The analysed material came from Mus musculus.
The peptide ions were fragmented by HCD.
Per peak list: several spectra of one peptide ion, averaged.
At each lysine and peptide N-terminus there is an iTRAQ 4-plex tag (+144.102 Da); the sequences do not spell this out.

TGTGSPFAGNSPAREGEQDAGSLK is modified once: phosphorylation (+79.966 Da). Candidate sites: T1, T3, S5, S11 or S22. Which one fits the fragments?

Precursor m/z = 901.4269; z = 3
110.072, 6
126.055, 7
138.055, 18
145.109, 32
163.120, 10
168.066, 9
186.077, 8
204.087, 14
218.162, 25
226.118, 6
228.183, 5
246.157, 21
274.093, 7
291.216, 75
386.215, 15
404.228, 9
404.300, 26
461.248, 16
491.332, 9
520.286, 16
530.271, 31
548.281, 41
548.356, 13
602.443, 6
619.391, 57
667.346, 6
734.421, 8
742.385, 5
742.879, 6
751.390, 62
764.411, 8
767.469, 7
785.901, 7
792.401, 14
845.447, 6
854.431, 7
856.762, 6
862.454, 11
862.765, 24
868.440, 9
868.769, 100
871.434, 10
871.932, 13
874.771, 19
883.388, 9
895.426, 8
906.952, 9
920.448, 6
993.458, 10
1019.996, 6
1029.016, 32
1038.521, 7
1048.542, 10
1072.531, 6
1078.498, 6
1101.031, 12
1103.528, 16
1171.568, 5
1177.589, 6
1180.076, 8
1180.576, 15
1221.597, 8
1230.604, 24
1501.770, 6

The site turns out to be S11: TGTGSPFAGNS[Phospho]PAREGEQDAGSLK. The fragment evidence, b5 at 548.281 and b7 at 792.401, agrees with S11 but not with S5. ion(s): b4 at 461.248, b5 at 548.281 and b7 at 792.401 | fits: S11 | does not fit: T3. b1 at 246.157, b4 at 461.248 and b5 at 548.281: consistent with S11, not with T1.

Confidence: 0.99
Peak assignments: y1 +K at 291.216, y2 +L at 404.300, y3 +S at 491.332, y4 +G at 548.356, y5 +A at 619.391, y6 +D at 734.421, y9 +GEQ at 1048.542, y10 +E at 1177.589, y11(2+) +R at 667.346, y13 +PA at 1501.770, y13(2+) at 751.390, b1 +T at 246.157, b3 +GT at 404.228, b4 +G at 461.248, b5 +S at 548.281, b7 +PF at 792.401, y13-H2O(2+) at 742.385, y13-NH3(2+) at 742.879, y14-H3PO4(2+) at 785.901, y16-H3PO4(2+) at 871.434, y17-H3PO4(2+) at 906.952, y20-H3PO4(2+) at 1072.531, y23-H3PO4(2+) at 1180.076, b3-H2O at 386.215, b5-H2O at 530.271, b11-H3PO4 at 1103.528, b19-H3PO4(2+) at 993.458, a1 at 218.162, a5 at 520.286, a7 at 764.411, p-H3PO4(3+) at 868.769, p-H2O(3+) at 895.426, whole tag at 145.109, y16-H3PO4(2+)+i at 871.932, y23-H3PO4(2+)+i at 1180.576